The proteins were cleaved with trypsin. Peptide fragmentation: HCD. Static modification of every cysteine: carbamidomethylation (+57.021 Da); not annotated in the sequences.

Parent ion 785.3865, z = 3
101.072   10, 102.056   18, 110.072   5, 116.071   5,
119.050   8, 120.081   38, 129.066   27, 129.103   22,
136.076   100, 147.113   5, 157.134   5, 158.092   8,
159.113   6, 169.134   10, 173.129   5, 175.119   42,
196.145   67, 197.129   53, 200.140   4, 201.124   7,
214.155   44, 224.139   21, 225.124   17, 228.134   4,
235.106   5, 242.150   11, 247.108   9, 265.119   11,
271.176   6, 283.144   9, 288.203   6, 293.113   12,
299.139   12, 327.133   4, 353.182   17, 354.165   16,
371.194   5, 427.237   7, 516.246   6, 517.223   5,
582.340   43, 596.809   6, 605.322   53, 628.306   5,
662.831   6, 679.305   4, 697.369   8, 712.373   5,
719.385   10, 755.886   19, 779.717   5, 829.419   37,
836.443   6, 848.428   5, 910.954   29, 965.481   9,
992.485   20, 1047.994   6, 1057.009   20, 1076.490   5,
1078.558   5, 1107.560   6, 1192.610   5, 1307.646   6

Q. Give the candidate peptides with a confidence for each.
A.
#1 QIEYYFSVDNLERDFFLR - secure, 99%

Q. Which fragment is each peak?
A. 175.119 y1 | 288.203 y2 | 582.340 y4 | 697.369 y5 | 427.237 y6++ | 605.322 y9++ | 662.831 y10++ | 712.373 y11++ | 755.886 y12++ | 829.419 y13++ | 910.954 y14++ | 992.485 y15++ | 1057.009 y16++ | 242.150 b2 | 371.194 b3 | 158.092 y1-NH3 | 271.176 y2-NH3 | 836.443 y6-NH3 | 965.481 y7-NH3 | 1078.558 y8-NH3 | 1192.610 y9-NH3 | 596.809 y9-NH3++ | 1307.646 y10-NH3 | 1047.994 y16-H2O++ | 224.139 b2-H2O | 225.124 b2-NH3 | 353.182 b3-H2O | 354.165 b3-NH3 | 516.246 b4-H2O | 517.223 b4-NH3 | 679.305 b5-H2O | 101.072 a1 | 214.155 a2 | 779.717 precursor-NH3+++ | 200.140 NL-CO internal | 228.134 NL internal | 235.106 FS internal | 265.119 EY-CO internal | 293.113 EY internal | 299.139 YY-CO internal | 327.133 YY internal | 102.056 imm(E) | 120.081 imm(F) | 136.076 imm(Y)